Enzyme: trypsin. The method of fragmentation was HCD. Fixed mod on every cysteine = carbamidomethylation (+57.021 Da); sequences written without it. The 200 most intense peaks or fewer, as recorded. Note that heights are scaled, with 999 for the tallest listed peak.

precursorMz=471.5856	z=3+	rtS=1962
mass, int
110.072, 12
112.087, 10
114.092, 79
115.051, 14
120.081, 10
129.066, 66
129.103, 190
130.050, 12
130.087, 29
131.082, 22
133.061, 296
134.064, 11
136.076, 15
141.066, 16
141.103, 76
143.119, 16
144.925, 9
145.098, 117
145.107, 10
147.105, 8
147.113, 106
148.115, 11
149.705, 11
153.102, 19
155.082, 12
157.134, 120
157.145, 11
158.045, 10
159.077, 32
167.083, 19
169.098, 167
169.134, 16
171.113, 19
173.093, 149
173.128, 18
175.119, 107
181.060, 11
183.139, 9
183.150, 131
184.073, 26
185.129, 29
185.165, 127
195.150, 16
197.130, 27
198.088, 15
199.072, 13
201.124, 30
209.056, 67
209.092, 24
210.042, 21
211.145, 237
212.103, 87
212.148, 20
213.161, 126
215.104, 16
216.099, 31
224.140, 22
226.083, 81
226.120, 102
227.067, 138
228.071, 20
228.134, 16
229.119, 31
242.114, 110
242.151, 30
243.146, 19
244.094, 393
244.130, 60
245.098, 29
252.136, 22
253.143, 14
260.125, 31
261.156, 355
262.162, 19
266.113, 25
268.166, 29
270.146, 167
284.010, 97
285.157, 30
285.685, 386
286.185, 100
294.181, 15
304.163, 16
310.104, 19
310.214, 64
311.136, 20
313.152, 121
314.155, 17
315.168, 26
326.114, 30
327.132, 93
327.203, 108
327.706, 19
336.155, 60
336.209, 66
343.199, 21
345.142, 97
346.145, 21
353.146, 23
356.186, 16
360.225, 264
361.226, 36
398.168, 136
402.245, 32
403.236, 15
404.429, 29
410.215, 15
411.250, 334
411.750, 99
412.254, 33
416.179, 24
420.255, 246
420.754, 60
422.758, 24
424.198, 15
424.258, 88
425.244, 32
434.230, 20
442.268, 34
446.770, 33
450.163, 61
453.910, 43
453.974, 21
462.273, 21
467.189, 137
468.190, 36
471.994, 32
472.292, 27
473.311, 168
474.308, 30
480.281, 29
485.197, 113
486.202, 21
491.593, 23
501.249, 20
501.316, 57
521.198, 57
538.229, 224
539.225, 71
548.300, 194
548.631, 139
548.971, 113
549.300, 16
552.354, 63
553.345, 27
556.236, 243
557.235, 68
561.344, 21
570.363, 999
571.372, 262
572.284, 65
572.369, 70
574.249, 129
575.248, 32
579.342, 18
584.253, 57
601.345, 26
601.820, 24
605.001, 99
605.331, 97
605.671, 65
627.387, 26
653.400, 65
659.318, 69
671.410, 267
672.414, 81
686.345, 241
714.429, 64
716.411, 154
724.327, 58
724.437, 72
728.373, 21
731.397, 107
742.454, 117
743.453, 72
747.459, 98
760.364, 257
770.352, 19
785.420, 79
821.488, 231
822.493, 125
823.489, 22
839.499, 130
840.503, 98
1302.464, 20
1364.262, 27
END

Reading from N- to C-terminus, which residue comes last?
K = lysine.

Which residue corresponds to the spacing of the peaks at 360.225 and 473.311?
Taking the difference yields 113.086, in agreement with leucine or isoleucine (L/I), residue mass 113.084.

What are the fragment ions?
y1+ +K at 147.113; y2+ +N at 261.156; y2++ at 131.082; y3+ +V at 360.225; y4+ +L at 473.311; y5+ +P at 570.363; y5++ at 285.685; y6+ +T at 671.410; y6++ at 336.209; y7+ +A at 742.454; y8+ +P at 839.499; y8++ at 420.255; b2+ +DQ at 244.094; b3+ +T at 345.142; b4+ +A at 416.179; b6+ +SA at 574.249; y1-H2O+ at 129.103; y1-NH3+ at 130.087; y2-H2O+ at 243.146; y2-NH3+ at 244.130; y3-NH3+ at 343.199; y6-H2O+ at 653.400; y6-H2O++ at 327.203; y7-H2O+ at 724.437; y8-H2O+ at 821.488; y8-H2O++ at 411.250; y9-H2O++ at 446.770; b2-H2O+ at 226.083; b2-NH3+ at 227.067; b3-H2O+ at 327.132; b4-H2O+ at 398.168; b5-H2O+ at 485.197; b6-H2O+ at 556.236; b8-H2O+ at 724.327; a2+ at 216.099; int(AS-H2O) at 141.066; int(AP-CO) at 141.103; int(TA-CO) at 145.098; int(TA-H2O) at 155.082; int(AS) at 159.077; int(AP) at 169.098; int(TA) at 173.093; int(PL-CO) at 183.150; int(LV-CO) at 185.165; int(PL) at 211.145; int(LV) at 213.161; int(TAS-H2O) at 242.114; int(PAT-H2O) at 252.136; int(TAS) at 260.125; int(PAT) at 270.146; int(PLV) at 310.214; int(PLVN) at 424.258; int(PATPL) at 480.281; y1+ 13C at 148.115; int(PL) 13C at 212.148; b2-NH3+ 13C at 228.071; b2+ 13C at 245.098; y2+ 13C at 262.162; y5++ 13C at 286.185; y6-H2O++ 13C at 327.706; b3+ 13C at 346.145; y3+ 13C at 361.226; y8-H2O++ 13C at 411.750; y8-H2O++ 13C2 at 412.254; y8++ 13C at 420.754; b5-H2O+ 13C at 486.202; b6-H2O+ 13C at 557.235; y5+ 13C at 571.372; b6+ 13C at 575.248; y6+ 13C at 672.414; y7+ 13C at 743.453; y8-H2O+ 13C at 822.493; y8-H2O+ 13C2 at 823.489; y8+ 13C at 840.503

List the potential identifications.
#1 DQTASAPATPLVNK (confidence 99%)

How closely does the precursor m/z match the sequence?
m/z calculated: 471.5842. Resulting error: +3.0 ppm.